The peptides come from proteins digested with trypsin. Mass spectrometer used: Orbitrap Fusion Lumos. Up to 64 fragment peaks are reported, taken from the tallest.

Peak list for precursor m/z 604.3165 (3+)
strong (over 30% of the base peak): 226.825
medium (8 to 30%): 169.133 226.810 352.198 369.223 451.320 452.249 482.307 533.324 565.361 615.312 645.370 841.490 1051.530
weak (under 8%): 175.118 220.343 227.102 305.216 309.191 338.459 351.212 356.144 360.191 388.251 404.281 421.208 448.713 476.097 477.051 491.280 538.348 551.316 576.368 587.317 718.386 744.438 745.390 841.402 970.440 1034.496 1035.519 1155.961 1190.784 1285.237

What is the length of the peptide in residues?
It contains 12 residues.

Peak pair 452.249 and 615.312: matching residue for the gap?
The gap amounts to 163.063; the matching residue is tyrosine (Y) at residue mass 163.063.

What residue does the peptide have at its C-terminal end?
Arginine (R)

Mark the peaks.
y1 +R at 175.118; y3 +PP at 369.223; y4 +L at 482.307; y5 +Y at 645.370; y6 +V at 744.438; y7 +P at 841.490; b1 +(+304.21)-M(+15.99) at 452.249; b2 +Y at 615.312; b4 +PE at 841.402; b5 +E at 970.440; y3-H2O at 351.212; y3-NH3 at 352.198; b2-CH4SO at 551.316; a2 at 587.317; internal-PEE at 356.144; internal-PVY at 360.191

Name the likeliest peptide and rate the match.
(+304.21)-M(+15.99)YPEEPVYLPPR
Confidence: 99%

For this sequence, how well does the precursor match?
Against the calculated m/z of 604.3171, the error is -1.1 ppm.

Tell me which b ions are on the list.
b1, b2, b4 and b5.